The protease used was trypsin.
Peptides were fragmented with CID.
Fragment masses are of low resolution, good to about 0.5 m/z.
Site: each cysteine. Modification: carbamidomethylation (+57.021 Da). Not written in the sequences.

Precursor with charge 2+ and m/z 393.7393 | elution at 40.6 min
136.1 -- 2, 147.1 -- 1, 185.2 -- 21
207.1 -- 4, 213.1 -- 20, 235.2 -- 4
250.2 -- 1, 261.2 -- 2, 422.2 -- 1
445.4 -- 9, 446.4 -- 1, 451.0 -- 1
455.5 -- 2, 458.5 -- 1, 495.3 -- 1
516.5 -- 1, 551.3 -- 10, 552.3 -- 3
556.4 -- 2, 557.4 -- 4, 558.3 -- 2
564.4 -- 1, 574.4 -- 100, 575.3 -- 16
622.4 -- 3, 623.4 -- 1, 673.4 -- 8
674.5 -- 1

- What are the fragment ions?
  261.2 y2, 445.4 y4, 574.4 y5, 673.4 y6, 213.1 b2, 557.4 y5-NH3, 622.4 b6-H2O, 185.2 a2, 446.4 y4 M+1, 558.3 y5-NH3 M+1, 575.3 y5 M+1, 674.5 y6 M+1

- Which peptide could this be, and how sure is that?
  IVEIANK
Confidence in the match: high
Other possibilities: n/a

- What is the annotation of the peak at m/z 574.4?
  The ion y5 accounts for m/z 574.4: the last 5 residues (EIANK), charge 1+.

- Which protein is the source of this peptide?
  Glycosyl transferase family 1 (AZI86_16375, A0A150WH71, Bdellovibrio bacteriovorus), residues 229 to 235; number of other genes with the same peptide: 3.

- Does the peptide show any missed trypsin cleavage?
  The peptide contains none.

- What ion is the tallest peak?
  The peak at m/z 574.4 is assigned to y5, which represents the last 5 residues (EIANK), charge 1+.